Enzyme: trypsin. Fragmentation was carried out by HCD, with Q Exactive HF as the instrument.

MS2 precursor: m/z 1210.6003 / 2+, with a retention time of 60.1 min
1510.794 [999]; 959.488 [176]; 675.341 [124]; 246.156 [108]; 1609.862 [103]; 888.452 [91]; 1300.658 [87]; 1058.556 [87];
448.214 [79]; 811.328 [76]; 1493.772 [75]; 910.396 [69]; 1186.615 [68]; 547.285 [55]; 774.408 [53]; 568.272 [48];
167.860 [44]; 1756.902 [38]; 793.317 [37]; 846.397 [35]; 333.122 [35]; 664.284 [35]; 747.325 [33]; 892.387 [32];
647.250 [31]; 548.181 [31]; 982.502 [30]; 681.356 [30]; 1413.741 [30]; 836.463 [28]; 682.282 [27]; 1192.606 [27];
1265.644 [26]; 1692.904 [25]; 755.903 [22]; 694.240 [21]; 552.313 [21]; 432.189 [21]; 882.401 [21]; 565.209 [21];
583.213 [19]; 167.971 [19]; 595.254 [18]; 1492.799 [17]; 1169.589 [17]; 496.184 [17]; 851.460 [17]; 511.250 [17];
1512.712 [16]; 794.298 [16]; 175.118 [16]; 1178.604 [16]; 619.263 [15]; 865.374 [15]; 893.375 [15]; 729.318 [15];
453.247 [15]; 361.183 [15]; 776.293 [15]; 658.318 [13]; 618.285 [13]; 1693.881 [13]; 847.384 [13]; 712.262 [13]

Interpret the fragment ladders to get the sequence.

Precursor record: m/z 1210.6003 | charge 2+ | neutral mass 2419.186 Da.

The y ladder begins at 19.018 (water plus a proton) and is read from the C-terminus:
y1 175.118: +156.100 = R
y2 246.156: +71.038 = A
y3 361.183: +115.027 = D
y4 448.214: +87.031 = S
y5 547.285: +99.071 = V
y6 675.341: +128.056 = Q
y7 774.408: +99.067 = V
y8 888.452: +114.044 = N
y9 959.488: +71.036 = A
y10 1058.556: +99.068 = V
y11 1186.615: +128.059 = Q
y12 1300.658: +114.043 = N
y13 1413.741: +113.083 = L/I
y14 1510.794: +97.053 = P
y15 1609.862: +99.068 = V
y16 1756.902: +147.040 = M(+15.99)
The gap from the last y ion to the whole peptide (MH+) is 663.29, which corresponds to unidentified residues

b series, read from the N-terminus, beginning at a proton (1.007):
b? 811.328: +810.321 = unidentified residues
b? 910.396: +99.068 = V

What the steps support is [gap 663.29]M(ox)VPLNQVANVQVSDAR; they leave the rest open. Each L may be isoleucine.

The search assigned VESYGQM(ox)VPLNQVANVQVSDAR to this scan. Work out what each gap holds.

VESYGQ weighs 663.286, for the gap of 663.29.
Calculated mass 2419.180 Da; observed 2419.186 Da.

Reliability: near certain, 99%
Interpreted peaks: [(175.118, "y1"), (246.156, "y2"), (333.122, "int(GQM(ox))"), (361.183, "y3"), (432.189, "int(GQM(ox)V)"), (448.214, "y4"), (453.247, "int(PLNQ)"), (496.184, "int(YGQM(ox))"), (547.285, "y5"), (552.313, "int(PLNQV)"), (658.318, "y6-17"), (675.341, "y6"), (747.325, "b7-64"), (755.903, "y14^2+"), (774.408, "y7"), (793.317, "b7-18"), (794.298, "b7-17"), (811.328, "b7"), (846.397, "b8-64"), (882.401, "a8"), (888.452, "y8"), (892.387, "b8-18"), (893.375, "b8-17"), (910.396, "b8"), (959.488, "y9"), (1058.556, "y10"), (1169.589, "y11-17"), (1178.604, "p-64^2+"), (1186.615, "y11"), (1300.658, "y12"), (1413.741, "y13"), (1493.772, "y14-17"), (1510.794, "y14"), (1609.862, "y15"), (1692.904, "y16-64"), (1756.902, "y16")]